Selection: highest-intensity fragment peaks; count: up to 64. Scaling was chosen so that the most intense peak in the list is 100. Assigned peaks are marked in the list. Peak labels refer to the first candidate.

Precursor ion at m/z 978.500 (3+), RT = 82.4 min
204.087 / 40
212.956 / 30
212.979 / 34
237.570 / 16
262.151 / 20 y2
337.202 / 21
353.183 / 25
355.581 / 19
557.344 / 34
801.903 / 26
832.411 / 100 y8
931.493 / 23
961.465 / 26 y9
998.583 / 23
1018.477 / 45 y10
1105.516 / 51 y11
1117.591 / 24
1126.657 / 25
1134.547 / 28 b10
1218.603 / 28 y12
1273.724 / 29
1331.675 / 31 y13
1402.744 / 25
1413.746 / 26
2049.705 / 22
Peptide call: FEINAYDPAIVQQLILSGEPSSAVESR
Estimated confidence: 90%
Modifications: none | Elemental formula: C130H205N33O44 | Monoisotopic mass: 2932.4818 Da | Share of listed intensity explained: 42% | Protein: Dual E2 ubiquitin-conjugating enzyme/E3 ubiquitin-protein ligase BIRC6 (BIRC6, E1BE13) | Residues: 424-450 | Order not shown by the fragments: F1-I10, V11-L14, P20-E25, S26-R27

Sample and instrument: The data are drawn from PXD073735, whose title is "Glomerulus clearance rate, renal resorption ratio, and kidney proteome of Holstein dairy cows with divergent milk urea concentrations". The analysed material came from Bos taurus. Conditions of this sample: strain: German Holstein; material: kidney cortex and medulla; medium: total mixed ration, 15% crude protein. Cleaved with trypsin. Data were collected on Q Exactive HF.